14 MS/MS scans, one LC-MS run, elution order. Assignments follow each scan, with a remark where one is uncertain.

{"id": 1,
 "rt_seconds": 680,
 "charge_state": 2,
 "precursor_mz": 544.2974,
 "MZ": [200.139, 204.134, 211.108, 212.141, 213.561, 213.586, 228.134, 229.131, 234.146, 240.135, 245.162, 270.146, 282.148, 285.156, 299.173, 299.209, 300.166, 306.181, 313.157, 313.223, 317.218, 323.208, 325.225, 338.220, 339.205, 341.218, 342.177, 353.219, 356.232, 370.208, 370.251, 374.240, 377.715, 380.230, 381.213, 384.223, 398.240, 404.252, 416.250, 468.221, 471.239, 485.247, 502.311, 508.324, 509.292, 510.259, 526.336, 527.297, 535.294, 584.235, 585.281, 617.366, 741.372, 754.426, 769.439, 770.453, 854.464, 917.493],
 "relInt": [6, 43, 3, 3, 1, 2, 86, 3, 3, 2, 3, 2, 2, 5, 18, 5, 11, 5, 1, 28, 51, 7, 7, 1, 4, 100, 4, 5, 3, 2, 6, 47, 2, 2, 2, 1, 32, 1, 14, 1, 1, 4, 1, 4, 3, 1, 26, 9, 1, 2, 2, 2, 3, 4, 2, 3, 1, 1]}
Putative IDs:
1) K(ac)YHNVGLSK [90%]
Calculated mass: 1086.5822 Da
Mass error: -1.8 ppm
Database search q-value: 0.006
Species: Homo sapiens
What each peak is:
* 234.146 = y2
* 306.181 = a2
* 377.715 = y7²⁺
* 404.252 = y4
* 471.239 = b3
* 535.294 = precursor-H2O²⁺
* 585.281 = b4
* 617.366 = y6
* 741.372 = b6
* 754.426 = y7
* 854.464 = b7
* 917.493 = y8

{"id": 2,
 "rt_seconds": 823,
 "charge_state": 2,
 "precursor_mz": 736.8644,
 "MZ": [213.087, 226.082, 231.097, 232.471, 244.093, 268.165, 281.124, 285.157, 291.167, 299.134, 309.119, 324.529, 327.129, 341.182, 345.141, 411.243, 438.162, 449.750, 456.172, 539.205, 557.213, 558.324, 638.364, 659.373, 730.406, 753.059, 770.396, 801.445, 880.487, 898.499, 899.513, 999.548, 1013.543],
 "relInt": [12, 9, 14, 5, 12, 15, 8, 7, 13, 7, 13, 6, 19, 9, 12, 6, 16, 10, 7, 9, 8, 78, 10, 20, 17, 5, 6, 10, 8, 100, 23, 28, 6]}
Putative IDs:
1) ENTETPAATPK(ac)SGK [99%]
Calculated mass: 1471.7155 Da
Mass error: -0.8 ppm
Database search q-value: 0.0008
Species: Homo sapiens
What each peak is:
* 213.087 = internal-TE-H2O
* 226.082 = b2-H2O
* 231.097 = internal-TE
* 244.093 = b2
* 268.165 = internal-PK(ac)
* 291.167 = y3
* 327.129 = b3-H2O
* 341.182 = internal-TPAA
* 345.141 = b3
* 449.750 = y9²⁺
* 456.172 = b4-H2O
* 558.324 = y5
* 659.373 = y6
* 730.406 = y7
* 801.445 = y8
* 880.487 = y9-H2O
* 898.499 = y9
* 999.548 = y10

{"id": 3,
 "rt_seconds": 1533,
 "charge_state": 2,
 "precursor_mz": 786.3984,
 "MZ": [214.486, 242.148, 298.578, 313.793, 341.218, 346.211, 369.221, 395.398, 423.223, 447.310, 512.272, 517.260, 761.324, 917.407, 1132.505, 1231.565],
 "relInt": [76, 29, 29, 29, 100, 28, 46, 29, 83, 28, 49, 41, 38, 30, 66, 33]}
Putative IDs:
1) VAK(ac)VSQGVEDGPDTK [90%]
Calculated mass: 1570.7839 Da
Mass error: -1.0 ppm
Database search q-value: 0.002
Species: Homo sapiens
What each peak is:
* 242.148 = internal-AK(ac)
* 341.218 = b3
* 517.260 = y5
* 761.324 = y7
* 917.407 = y9
* 1132.505 = y11
* 1231.565 = y12

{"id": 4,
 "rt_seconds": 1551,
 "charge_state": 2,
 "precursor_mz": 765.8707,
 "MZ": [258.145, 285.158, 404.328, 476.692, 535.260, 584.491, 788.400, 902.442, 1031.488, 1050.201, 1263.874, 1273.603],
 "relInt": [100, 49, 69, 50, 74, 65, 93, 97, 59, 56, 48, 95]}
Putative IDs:
1) SK(ac)NQENGPVC(cam)SLR [90%]
Calculated mass: 1529.7256 Da
Mass error: +0.8 ppm
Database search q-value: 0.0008
Species: Homo sapiens
What each peak is:
* 258.145 = b2
* 535.260 = y4
* 788.400 = y7
* 902.442 = y8
* 1031.488 = y9
* 1273.603 = y11

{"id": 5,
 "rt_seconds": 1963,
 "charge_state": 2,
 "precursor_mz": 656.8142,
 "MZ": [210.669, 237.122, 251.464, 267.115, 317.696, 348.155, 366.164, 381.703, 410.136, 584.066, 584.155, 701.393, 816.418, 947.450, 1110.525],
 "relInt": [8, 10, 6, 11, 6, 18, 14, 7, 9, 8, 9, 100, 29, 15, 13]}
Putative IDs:
1) TTYMDPTGK(ac)TR [90%]
Calculated mass: 1311.6129 Da
Mass error: +0.7 ppm
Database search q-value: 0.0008
Species: Homo sapiens
What each peak is:
* 348.155 = b3-H2O
* 366.164 = b3
* 410.136 = internal-YMD
* 701.393 = y6
* 816.418 = y7
* 947.450 = y8
* 1110.525 = y9

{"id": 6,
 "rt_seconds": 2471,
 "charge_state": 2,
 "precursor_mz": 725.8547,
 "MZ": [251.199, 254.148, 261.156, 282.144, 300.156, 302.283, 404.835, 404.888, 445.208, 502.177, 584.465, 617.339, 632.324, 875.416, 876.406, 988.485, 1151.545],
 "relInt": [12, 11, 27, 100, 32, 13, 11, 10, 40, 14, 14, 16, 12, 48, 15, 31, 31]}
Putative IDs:
1) EK(ac)YIDQEELNK [90%]
2) (ac)-EKYIDQEELNK [5%]
Calculated mass: 1449.6987 Da
Mass error: -2.7 ppm
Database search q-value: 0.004
What each peak is for the leading candidate:
* 261.156 = y2
* 282.144 = b2-H2O
* 300.156 = b2
* 445.208 = b3-H2O
* 502.177 = internal-DQEE
* 632.324 = y5
* 875.416 = y7
* 988.485 = y8
* 1151.545 = y9

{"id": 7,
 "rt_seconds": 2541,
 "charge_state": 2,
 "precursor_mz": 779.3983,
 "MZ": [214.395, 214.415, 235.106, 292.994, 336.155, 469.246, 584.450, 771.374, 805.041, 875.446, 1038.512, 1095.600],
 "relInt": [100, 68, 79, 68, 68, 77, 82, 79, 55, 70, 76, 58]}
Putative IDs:
1) YATALYSAASK(ac)QNK [85%]
2) YATALYSAASKQNK(ac) [5%]
Calculated mass: 1556.7835 Da
Mass error: -0.9 ppm
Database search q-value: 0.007
Species: Homo sapiens
What each peak is for the leading candidate:
* 235.106 = b2
* 336.155 = b3
* 875.446 = y8
* 1038.512 = y9

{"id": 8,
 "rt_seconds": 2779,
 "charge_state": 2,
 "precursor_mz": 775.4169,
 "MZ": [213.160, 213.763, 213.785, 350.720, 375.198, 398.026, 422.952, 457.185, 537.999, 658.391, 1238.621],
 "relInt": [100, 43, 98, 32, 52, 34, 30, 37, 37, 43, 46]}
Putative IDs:
1) VIVGGSSEYK(ac)INNK [90%]
Calculated mass: 1548.8148 Da
Mass error: +2.9 ppm
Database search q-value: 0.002
Species: Homo sapiens
What each peak is:
* 213.160 = b2
* 375.198 = y3
* 658.391 = y5
* 1238.621 = y11

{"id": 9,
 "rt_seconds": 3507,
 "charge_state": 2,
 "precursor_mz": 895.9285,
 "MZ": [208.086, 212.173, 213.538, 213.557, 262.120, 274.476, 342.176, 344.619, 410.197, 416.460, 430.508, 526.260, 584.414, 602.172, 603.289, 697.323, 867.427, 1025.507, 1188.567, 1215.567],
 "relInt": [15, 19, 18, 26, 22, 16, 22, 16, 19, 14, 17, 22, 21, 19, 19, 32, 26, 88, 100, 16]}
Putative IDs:
1) NFNNLYGTK(ac)GNYTSR [90%]
Calculated mass: 1789.8384 Da
Mass error: +2.3 ppm
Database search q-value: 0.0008
Species: Homo sapiens
What each peak is:
* 262.120 = b2
* 342.176 = internal-NNL
* 526.260 = y4
* 603.289 = b5
* 697.323 = y6
* 867.427 = y7
* 1025.507 = y9
* 1188.567 = y10

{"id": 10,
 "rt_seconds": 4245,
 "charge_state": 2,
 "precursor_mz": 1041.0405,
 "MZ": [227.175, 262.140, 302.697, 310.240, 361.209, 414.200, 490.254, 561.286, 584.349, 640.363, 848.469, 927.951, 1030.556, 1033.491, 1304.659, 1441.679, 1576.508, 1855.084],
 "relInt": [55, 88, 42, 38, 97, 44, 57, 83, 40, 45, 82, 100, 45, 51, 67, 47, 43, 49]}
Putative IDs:
1) IIGAK(ac)DHASIQMNVAEVDK [99%]
Calculated mass: 2080.0623 Da
Mass error: +2.0 ppm
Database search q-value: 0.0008
Species: Homo sapiens
What each peak is:
* 227.175 = b2
* 262.140 = y2
* 361.209 = y3
* 414.200 = internal-GAK(ac)D
* 490.254 = y4
* 561.286 = y5
* 640.363 = b6
* 848.469 = b8
* 927.951 = y17²⁺
* 1030.556 = b10-H2O
* 1033.491 = y9
* 1304.659 = y12

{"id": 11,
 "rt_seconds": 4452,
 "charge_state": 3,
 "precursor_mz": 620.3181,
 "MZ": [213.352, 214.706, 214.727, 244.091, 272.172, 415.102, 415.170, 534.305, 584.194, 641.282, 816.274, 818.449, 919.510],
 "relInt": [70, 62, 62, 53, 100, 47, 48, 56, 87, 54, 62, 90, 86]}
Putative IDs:
1) ISVYYNEATGGK(ac)YVPR [90%]
Calculated mass: 1857.9261 Da
Mass error: +3.4 ppm
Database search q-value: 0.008
Species: Homo sapiens
What each peak is:
* 272.172 = y2
* 534.305 = y4
* 818.449 = y7
* 919.510 = y8

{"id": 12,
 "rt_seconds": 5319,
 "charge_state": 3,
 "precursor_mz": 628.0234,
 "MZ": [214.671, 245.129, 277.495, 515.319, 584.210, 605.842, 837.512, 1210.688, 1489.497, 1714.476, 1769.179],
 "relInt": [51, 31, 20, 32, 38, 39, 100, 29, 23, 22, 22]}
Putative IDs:
1) IAILTC(cam)PFEPPKPK(ac)TK [55%]
2) anything else [45%]
What each peak is:
* 245.129 = internal-PF
* 515.319 = y4
* 605.842 = y10²⁺
* 837.512 = y7
* 1210.688 = y10

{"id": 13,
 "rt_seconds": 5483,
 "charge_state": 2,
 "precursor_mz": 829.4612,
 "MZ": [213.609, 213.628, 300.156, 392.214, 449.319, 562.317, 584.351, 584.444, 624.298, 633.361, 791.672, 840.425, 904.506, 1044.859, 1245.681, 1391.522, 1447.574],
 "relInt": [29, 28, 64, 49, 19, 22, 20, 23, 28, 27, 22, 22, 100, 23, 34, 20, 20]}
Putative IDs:
1) ADLINNLGTIAK(ac)SGTK [90%]
Calculated mass: 1656.9046 Da
Mass error: +1.9 ppm
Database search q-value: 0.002
What each peak is:
* 300.156 = b3
* 392.214 = y4
* 562.317 = y5
* 624.298 = b6-NH3
* 633.361 = y6
* 904.506 = y9
* 1245.681 = y12

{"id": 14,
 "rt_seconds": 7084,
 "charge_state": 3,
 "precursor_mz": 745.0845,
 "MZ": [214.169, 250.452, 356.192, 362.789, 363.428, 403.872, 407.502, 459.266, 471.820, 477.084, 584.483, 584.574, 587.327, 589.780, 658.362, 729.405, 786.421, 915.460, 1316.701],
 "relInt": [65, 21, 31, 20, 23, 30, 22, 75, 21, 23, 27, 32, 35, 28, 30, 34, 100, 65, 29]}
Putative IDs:
1) GANIQLLDLPGIIEGAAQGK(ac)GR [90%]
Calculated mass: 2232.2226 Da
Mass error: +4.0 ppm
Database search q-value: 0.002
Species: Homo sapiens
What each peak is:
* 356.192 = b4
* 459.266 = y4
* 587.327 = y5
* 658.362 = y6
* 729.405 = y7
* 786.421 = y8
* 915.460 = y9

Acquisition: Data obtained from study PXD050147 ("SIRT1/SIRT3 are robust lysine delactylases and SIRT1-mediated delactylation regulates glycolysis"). This sample is of Homo sapiens origin. The study asks whether the sirtuins SIRT1 and SIRT3 remove lysine lactylation (Kla) and which proteins they target. Proteins from wild-type, SIRT1 knockout and SIRT3 knockout HepG2 cells were digested, and lactylated or acetylated peptides were enriched with pan-specific antibodies and quantified. Experimental condition: strain: HepG2; material: cells; health: hepatoblastoma; genotype: wild type; extract: lysine acetylation peptide enrichment (pan anti-Kac). Proteins were proteolysed with trypsin. The peptide ions were fragmented by HCD; the mass spectrometer was Q Exactive HF.